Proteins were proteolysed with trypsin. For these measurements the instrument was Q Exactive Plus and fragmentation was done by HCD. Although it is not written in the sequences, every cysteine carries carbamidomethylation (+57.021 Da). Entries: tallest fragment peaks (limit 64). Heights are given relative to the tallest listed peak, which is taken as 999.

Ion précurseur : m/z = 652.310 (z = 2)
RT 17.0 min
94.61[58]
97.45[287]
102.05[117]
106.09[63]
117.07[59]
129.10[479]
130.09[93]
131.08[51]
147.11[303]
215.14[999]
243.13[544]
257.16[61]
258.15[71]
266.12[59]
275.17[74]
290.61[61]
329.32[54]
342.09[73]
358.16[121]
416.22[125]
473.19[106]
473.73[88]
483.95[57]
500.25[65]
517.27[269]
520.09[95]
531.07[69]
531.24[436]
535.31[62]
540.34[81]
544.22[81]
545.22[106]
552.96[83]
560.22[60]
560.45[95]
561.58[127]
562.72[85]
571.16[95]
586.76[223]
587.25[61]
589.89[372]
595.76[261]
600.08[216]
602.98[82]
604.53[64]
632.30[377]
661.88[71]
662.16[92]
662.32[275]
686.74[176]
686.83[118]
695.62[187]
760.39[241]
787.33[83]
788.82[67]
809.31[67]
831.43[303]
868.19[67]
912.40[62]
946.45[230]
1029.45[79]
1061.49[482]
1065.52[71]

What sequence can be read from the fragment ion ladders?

The precursor's neutral mass is 1302.605 Da, given m/z 652.310 and charge 2+.

Reading the y ions from the C-terminus, with water plus a proton (19.018) as the start:
y1 147.11: +128.09 = K
y2 275.17: +128.06 = Q
y4 517.27: +242.10 = tentatively N + Q, order unknown
y5 632.30: +115.03 = D
y6 760.39: +128.09 = K
y7 831.43: +71.04 = A
y8 946.45: +115.02 = D
y9 1061.49: +115.04 = D
Difference between MH+ and the last y ion: 242.12 = tentatively E + L/I, or K + N, order unknown

We read the b series from the N-terminus, starting from a proton (1.007):
b2 243.13: +242.12 = tentatively E + L/I, or K + N, order unknown
b3 358.16: +115.03 = D
b4 473.19: +115.03 = D
b5 544.22: +71.03 = A
b 1029.45: +485.23 = residues left unassigned
From the final b ion to the full peptide (MH+, water subtracted): 256.15 = tentatively K + Q, order unknown

Together the steps give {242.12}DDAKD{242.10}QK, with each open stretch written as its mass.

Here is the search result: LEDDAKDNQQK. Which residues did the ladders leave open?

242.12 = LE (calculated 242.127)
242.10 = NQ (calculated 242.102)
Whole peptide: calculated 1302.605 Da, measured 1302.605.

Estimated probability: 99%
Peak labels: 102.05 imm(E); 129.10 y1-H2O; 130.09 y1-NH3; 147.11 y1; 215.14 a2; 243.13 b2; 257.16 y2-H2O; 258.15 y2-NH3; 275.17 y2; 358.16 b3; 416.22 y7(2+); 473.19 b4; 473.73 y8(2+); 500.25 y4-NH3; 517.27 y4; 531.24 y9(2+); 544.22 b5; 586.76 y10-H2O(2+); 587.25 y10-NH3(2+); 595.76 y10(2+); 632.30 y5; 760.39 y6; 831.43 y7; 946.45 y8; 1029.45 b9; 1061.49 y9